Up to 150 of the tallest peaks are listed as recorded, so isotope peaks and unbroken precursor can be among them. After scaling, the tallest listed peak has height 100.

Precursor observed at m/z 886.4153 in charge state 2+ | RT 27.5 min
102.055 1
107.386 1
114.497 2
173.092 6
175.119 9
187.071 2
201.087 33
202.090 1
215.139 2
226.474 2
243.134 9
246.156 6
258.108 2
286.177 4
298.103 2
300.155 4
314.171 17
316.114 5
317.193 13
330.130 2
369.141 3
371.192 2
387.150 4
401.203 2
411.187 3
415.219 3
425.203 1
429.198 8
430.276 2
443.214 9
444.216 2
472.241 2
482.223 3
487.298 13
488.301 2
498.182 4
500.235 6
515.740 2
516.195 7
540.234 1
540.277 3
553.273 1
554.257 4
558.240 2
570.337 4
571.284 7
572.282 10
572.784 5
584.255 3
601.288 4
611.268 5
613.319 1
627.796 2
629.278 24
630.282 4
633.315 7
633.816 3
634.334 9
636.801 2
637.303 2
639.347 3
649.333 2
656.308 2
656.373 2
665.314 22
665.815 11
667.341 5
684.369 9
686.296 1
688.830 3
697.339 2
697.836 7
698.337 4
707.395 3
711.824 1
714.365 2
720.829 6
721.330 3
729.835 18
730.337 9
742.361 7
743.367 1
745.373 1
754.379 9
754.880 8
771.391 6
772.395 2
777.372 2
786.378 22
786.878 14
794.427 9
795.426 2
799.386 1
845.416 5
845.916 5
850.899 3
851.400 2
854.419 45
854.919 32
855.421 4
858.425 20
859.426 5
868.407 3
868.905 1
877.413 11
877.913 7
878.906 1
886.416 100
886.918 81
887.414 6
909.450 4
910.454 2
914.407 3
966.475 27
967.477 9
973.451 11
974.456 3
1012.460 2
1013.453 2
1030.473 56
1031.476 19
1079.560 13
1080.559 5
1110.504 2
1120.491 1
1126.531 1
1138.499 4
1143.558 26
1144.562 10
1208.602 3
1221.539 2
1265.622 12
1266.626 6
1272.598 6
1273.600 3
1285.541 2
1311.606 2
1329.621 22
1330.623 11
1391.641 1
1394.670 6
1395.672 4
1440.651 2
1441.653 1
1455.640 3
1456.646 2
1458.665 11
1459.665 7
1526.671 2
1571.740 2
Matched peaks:
175.119: y1
246.156: y2
317.193: y3
430.276: y4
487.298: y5
634.334: y6
771.391: y7
858.425: y8
973.451: y9
1030.473: y10
515.740: y10(2+)
1143.558: y11
572.282: y11(2+)
1272.598: y12
636.801: y12(2+)
1329.621: y13
665.314: y13(2+)
1458.665: y14
729.835: y14(2+)
1571.740: y15
786.378: y15(2+)
850.899: y16(2+)
201.087: b2
314.171: b3
443.214: b4
500.235: b5
629.278: b6
742.361: b7
799.386: b8
914.407: b9
1138.499: b11
1285.541: b12
1455.640: b14
1526.671: b15
570.337: y6-64
707.395: y7-64
794.427: y8-64
909.450: y9-64
966.475: y10-64
1012.460: y10-18
1079.560: y11-64
1126.531: y11-17
1208.602: y12-64
627.796: y12-18(2+)
1265.622: y13-64
1311.606: y13-18
633.315: y13-64(2+)
656.308: y13-18(2+)
1394.670: y14-64
1440.651: y14-18
697.836: y14-64(2+)
720.829: y14-18(2+)
754.379: y15-64(2+)
777.372: y15-18(2+)
425.203: b4-18
482.223: b5-18
611.268: b6-18
1120.491: b11-18
1221.539: b12-64
1391.641: b14-64
173.092: a2
286.177: a3
415.219: a4
472.241: a5
714.365: a7
1110.504: a11
854.419: precursor-64(2+)
877.413: precursor-18(2+)
886.416: precursor(2+)
187.071: EG internal
215.139: EI-28 internal
243.134: EI internal
298.103: EGE-18 internal
300.155: IEG internal
316.114: EGE internal
429.198: EIEG internal
102.055: Imm-E
202.090: b2+i
444.216: b4+i
488.301: y5+i
572.784: y11(2+)+i
630.282: b6+i
633.816: y13-64(2+)+i
637.303: y12(2+)+i
665.815: y13(2+)+i
698.337: y14-64(2+)+i
721.330: y14-18(2+)+i
730.337: y14(2+)+i
743.367: b7+i
754.880: y15-64(2+)+i
772.395: y7+i
786.878: y15(2+)+i
795.426: y8-64+i
851.400: y16(2+)+i
854.919: precursor-64(2+)+i
855.421: precursor-64(2+)+2i
859.426: y8+i
877.913: precursor-18(2+)+i
886.918: precursor(2+)+i
887.414: precursor(2+)+2i
910.454: y9-64+i
967.477: y10-64+i
974.456: y9+i
1031.476: y10+i
1080.559: y11-64+i
1144.562: y11+i
1266.626: y13-64+i
1273.600: y12+i
1330.623: y13+i
1395.672: y14-64+i
1441.653: y14-18+i
1456.646: b14+i
1459.665: y14+i
Sequence: AEIEGEIGDSHM(ox)GLAAR
Reliability: very strong, 99%
Mods: oxidation on M12 | Chemical formula: C72H118N22O28S | Precursor mass error: -2.6 ppm | Bond coverage: 16 of 16 | Observed mass: 1770.816 Da

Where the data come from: Digestion enzyme: trypsin. Mass spectrometer: Orbitrap Exploris 480. Fragmentation method: HCD.